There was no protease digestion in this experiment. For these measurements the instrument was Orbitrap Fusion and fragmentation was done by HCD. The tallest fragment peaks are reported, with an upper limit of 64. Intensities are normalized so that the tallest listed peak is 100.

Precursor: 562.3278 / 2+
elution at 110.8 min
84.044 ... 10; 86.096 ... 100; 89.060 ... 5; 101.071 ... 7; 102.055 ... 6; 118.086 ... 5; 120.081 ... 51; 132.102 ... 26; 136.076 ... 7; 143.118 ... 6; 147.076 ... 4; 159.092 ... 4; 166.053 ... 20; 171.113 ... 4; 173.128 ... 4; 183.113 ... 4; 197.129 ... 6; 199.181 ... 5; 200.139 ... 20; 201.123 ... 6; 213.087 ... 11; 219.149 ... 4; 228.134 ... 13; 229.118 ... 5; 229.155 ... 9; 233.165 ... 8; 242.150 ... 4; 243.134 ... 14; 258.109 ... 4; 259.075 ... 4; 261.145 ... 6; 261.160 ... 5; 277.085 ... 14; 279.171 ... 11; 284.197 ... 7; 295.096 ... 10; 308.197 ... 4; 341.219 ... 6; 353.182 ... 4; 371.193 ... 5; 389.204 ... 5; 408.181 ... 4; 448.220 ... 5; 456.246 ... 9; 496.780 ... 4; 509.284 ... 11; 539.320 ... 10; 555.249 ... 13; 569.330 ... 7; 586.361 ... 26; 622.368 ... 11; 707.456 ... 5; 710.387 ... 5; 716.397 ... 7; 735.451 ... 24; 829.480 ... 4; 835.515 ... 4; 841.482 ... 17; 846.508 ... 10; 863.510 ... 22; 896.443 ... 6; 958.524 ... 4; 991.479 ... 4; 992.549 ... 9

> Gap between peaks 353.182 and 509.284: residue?
With a residue mass of 156.101, arginine (R) matches the gap of 156.102.

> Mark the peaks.
84.044 [a1], 86.096 [imm(L/I)], 101.071 [imm(Q)], 102.055 [imm(E)], 132.102 [y1], 197.129 [a2], 243.134 [y2-H2O], 261.145 [y2], 353.182 [b3], 371.193 [y3-H2O], 389.204 [y3], 496.780 [b8++], 509.284 [b4], 622.368 [b5], 707.456 [a6], 735.451 [b6], 835.515 [a7], 863.510 [b7], 992.549 [b8]

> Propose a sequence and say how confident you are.
(-17.03)-QLQRLLQEL
Match confidence: 0.99
Other possibilities: none close